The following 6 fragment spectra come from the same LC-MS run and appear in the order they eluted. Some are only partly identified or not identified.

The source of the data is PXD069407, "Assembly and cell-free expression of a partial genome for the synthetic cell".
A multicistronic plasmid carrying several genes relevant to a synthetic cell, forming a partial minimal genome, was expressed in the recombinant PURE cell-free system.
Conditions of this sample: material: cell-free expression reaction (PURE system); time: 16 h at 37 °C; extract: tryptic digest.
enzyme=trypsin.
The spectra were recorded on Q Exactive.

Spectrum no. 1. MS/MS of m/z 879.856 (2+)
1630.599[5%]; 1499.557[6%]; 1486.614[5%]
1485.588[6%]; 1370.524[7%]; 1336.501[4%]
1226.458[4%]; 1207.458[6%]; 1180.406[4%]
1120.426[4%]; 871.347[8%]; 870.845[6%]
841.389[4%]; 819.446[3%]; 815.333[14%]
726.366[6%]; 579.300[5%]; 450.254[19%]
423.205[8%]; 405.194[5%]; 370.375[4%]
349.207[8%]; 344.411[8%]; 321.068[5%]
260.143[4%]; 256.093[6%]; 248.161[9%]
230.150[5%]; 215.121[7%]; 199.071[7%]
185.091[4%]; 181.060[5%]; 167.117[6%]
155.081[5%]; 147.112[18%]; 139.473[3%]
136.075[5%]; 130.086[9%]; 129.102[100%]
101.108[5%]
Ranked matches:
  KMYSC[+305.0682]DFETTTK	90%
Modifications: glutathionylation on C5
Measured neutral mass: 1757.697 Da
Explained peaks: 101.108 = a1 | 129.102 = y1-H2O | 130.086 = y1-NH3 | 136.075 = imm Y | 147.112 = y1 | 230.150 = y2-H2O | 248.161 = y2 | 260.143 = b2 | 349.207 = y3 | 405.194 = b3-H2O | 423.205 = b3 | 450.254 = y4 | 579.300 = y5 | 726.366 = y6 | 841.389 = y7 | 870.845 = prec-H2O++ | 871.347 = prec-NH3++ | 1180.406 = b7 | 1336.501 = y9 | 1499.557 = y10 | 1630.599 = y11

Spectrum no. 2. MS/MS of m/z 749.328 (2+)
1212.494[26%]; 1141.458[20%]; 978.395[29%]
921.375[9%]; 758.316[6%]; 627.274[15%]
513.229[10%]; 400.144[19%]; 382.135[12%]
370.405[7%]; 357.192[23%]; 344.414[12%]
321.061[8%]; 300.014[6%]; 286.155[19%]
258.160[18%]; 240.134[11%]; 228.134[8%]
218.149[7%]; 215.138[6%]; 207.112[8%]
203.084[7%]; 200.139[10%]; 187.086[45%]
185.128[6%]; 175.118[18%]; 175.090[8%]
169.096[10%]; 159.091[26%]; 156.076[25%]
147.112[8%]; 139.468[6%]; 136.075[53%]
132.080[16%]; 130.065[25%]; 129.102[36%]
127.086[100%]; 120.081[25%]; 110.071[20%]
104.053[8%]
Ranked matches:
  VWAYGYMNIEDH	99%
Modifications: none
Measured neutral mass: 1496.641 Da
Explained peaks: 104.053 = imm M | 110.071 = imm H | 136.075 = imm Y | 156.076 = y1 | 159.091 = imm W | 200.139 = int(NI-CO) | 228.134 = int(NI) | 258.160 = a2 | 286.155 = b2 | 357.192 = b3 | 382.135 = y3-H2O | 400.144 = y3 | 513.229 = y4 | 627.274 = y5 | 758.316 = y6 | 921.375 = y7 | 978.395 = y8 | 1141.458 = y9 | 1212.494 = y10

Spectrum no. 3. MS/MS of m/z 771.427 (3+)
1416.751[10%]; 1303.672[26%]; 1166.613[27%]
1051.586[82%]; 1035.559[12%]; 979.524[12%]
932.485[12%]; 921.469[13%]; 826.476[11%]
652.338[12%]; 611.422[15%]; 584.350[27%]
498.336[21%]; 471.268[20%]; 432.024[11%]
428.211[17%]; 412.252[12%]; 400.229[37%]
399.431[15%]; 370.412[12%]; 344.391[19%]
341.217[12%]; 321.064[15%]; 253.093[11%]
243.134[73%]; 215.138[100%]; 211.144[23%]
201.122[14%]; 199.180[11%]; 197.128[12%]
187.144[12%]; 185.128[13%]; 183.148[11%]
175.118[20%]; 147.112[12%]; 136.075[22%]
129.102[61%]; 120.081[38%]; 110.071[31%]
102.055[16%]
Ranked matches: unassigned
Measured neutral mass: 2311.259 Da

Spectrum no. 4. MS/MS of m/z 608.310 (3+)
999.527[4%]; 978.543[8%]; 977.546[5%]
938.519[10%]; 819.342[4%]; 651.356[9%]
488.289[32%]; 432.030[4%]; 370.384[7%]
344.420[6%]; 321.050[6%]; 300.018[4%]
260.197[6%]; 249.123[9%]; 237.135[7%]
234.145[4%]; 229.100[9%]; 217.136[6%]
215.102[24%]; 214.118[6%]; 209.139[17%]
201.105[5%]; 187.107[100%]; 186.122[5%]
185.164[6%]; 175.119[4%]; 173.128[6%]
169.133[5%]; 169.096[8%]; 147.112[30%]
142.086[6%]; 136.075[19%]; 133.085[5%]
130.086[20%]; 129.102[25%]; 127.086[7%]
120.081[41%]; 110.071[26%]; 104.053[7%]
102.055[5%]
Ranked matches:
  DVLMEHVNVLYPMLK and a sodium ion in place of a proton (+21.982 Da), position not fixed by the fragments	40%
Measured neutral mass: 1821.908 Da
Explained peaks: 104.053 = imm M | 110.071 = imm H | 129.102 = y1-H2O | 130.086 = y1-NH3 | 136.075 = imm Y | 147.112 = y1 | 186.122 = int(VN-CO) | 187.107 = a2 | 201.105 = int(PM-CO) | 209.139 = int(HV-CO) | 214.118 = int(VN) | 215.102 = b2 | 229.100 = int(PM) | 237.135 = int(HV) | 260.197 = y2 | 488.289 = y4 | 651.356 = y5 | 977.546 = y8

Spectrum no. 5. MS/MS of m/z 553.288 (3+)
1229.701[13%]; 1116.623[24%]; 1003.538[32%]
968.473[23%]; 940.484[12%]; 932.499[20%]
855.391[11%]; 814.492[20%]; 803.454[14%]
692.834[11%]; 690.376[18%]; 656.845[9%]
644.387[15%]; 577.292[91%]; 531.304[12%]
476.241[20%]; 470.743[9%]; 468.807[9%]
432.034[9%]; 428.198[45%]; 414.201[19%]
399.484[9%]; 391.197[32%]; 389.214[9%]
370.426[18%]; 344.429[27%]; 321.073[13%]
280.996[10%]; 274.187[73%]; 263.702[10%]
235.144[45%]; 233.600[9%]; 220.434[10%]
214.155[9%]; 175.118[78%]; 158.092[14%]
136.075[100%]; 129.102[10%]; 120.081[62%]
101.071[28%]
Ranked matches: no confident match
Measured neutral mass: 1656.842 Da

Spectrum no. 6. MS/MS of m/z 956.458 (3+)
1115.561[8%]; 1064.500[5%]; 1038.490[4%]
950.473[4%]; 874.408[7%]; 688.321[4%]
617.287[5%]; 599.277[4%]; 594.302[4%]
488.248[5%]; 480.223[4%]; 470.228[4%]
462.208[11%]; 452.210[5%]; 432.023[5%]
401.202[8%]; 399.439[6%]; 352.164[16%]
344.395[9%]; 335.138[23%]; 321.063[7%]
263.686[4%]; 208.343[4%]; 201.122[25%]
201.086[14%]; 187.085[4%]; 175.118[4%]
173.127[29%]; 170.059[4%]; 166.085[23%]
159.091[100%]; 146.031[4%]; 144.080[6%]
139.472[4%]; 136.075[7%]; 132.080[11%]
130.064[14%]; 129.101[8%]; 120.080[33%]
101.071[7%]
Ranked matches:
  SLAESFAANFTAELDNAGLAHGTVQWF	90%
Modifications: none
Measured neutral mass: 2866.352 Da
Explained peaks: 101.071 = imm Q | 120.080 = imm F | 159.091 = imm W | 166.085 = y1 | 173.127 = a2 | 201.086 = int(AE) | 201.122 = b2 | 352.164 = y2 | 401.202 = b4 | 470.228 = b5-H2O | 480.223 = y3 | 617.287 = b6-H2O | 688.321 = b7-H2O | 874.408 = y7 | 1038.490 = b10 | 1115.561 = y10